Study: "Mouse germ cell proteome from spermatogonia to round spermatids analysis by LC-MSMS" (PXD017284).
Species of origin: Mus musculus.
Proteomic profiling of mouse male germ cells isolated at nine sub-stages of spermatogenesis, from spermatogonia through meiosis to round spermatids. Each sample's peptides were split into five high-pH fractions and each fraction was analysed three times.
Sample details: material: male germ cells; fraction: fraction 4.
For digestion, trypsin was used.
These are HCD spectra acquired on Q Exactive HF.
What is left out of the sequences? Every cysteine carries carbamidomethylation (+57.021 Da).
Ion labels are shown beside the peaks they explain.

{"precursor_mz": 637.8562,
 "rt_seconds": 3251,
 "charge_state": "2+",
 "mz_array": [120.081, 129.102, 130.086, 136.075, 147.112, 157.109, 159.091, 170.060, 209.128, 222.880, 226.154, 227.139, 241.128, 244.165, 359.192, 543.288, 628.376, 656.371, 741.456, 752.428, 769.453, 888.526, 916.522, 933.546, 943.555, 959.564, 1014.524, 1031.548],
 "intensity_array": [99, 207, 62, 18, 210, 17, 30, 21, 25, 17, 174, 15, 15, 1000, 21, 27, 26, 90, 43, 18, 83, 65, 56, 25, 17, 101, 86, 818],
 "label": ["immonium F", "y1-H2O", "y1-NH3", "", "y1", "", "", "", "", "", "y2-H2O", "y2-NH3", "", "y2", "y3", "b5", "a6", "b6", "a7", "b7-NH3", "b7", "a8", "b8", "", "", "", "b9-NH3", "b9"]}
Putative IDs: {"REVASLLFDPK": "near certain"}
Chemical formula: C58H95N15O17 | From protein: HEAT repeat-containing protein 1 (Heatr1, G3X9B1) | Precursor neutral mass: 1273.698 Da | Residues whose order the peaks leave open: R1-S5